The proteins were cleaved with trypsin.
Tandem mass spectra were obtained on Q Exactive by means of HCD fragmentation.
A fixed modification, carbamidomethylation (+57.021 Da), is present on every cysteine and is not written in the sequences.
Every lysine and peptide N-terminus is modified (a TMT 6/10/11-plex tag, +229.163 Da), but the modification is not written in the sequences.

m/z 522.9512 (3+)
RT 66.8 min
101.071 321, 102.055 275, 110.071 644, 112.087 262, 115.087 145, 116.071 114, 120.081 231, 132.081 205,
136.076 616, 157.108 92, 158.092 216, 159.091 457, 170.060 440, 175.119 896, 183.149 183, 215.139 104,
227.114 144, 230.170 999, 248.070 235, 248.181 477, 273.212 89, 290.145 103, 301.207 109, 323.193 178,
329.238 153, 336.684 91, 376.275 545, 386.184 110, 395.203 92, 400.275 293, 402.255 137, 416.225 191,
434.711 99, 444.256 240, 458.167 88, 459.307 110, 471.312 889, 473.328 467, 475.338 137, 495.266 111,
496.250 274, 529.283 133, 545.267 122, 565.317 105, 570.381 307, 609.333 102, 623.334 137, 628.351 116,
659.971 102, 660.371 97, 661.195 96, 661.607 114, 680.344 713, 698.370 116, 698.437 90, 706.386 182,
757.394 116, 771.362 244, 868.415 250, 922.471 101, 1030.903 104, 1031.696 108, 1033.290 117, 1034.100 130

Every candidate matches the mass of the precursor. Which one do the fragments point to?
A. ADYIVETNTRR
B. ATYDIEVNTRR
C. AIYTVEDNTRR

B, that is, ATYDIEVNTRR.

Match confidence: 0.99
Explained peaks:
102.055	imm E
112.087	imm R-NH3
136.076	imm Y
157.108	y1-H2O+
158.092	y1-NH3+
175.119	y1+
230.170	intact tag
273.212	a1+
301.207	b1+
323.193	y5++
402.255	b2+
444.256	y7++
529.283	y4-NH3+
565.317	b3+
628.351	y5-NH3+
680.344	b4+
757.394	y6-NH3+
922.471	b6+